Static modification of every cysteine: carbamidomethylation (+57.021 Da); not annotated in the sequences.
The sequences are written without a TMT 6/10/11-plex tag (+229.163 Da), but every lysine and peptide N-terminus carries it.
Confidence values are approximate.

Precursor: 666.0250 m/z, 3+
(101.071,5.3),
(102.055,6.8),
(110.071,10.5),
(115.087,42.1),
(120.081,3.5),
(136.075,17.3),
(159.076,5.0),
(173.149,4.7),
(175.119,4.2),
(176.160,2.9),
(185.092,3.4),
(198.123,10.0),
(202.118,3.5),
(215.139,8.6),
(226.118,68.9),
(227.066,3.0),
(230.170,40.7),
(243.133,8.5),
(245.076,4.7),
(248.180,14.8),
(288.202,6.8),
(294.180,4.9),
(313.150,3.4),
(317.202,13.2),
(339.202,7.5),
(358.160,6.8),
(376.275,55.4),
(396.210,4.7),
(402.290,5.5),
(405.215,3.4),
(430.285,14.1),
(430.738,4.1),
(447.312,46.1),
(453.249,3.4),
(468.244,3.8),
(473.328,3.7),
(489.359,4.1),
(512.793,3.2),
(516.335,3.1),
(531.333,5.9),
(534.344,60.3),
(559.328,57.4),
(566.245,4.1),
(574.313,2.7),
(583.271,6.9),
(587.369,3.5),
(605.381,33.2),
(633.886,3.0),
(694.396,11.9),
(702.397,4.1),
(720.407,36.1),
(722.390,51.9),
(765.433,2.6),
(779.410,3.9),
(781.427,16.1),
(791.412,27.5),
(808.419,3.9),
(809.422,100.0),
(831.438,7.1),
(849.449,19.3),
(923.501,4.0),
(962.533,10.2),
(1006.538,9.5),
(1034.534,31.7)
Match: SIEYSPQLEDASAK (confidence 0.99)
Modifications: only the fixed ones; Formula: C82[13C]8H144N18[15N]2O30; Precursor error: -1.7 ppm; Bond coverage: 12 of 13; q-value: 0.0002; From protein: Basement membrane-specific heparan sulfate proteoglycan core protein (Hspg2, Q05793)
Ions assigned: imm. Q = 101.071, imm. E = 102.055, imm. Y = 136.075, int(AS) = 159.076, int(SP) = 185.092, int(PQ-CO) = 198.123, int(IE-CO) = 215.139, int(PQ) = 226.118, int(ED-H2O) = 227.066, cleaved tag = 230.170, int(IE) = 243.133, int(ED) = 245.076, int(SPQ) = 313.150, b1 = 317.202, int(PQL) = 339.202, int(LED) = 358.160, y1 = 376.275, a2 = 402.290, b2 = 430.285, y2 = 447.312, int(PQLE) = 468.244, y3-H2O = 516.335, a3 = 531.333, y3 = 534.344, b3 = 559.328, int(PQLED) = 583.271, y4-H2O = 587.369, y4 = 605.381, a4 = 694.396, y5-H2O = 702.397, y5 = 720.407, b4 = 722.390, a5 = 781.427, b5-H2O = 791.412, b5 = 809.422, y6-H2O = 831.438, y6 = 849.449, y7 = 962.533, a7 = 1006.538, b7 = 1034.534

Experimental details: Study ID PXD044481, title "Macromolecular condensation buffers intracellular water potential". organism=Mus musculus. The sample: material: primary lung fibroblasts; tmt channels: control, hypoosmotic, hyperosmotic, low temperature, high temperature (duplicates) mixed in one run. Enzyme: trypsin. Spectra were recorded on Q Exactive using HCD fragmentation.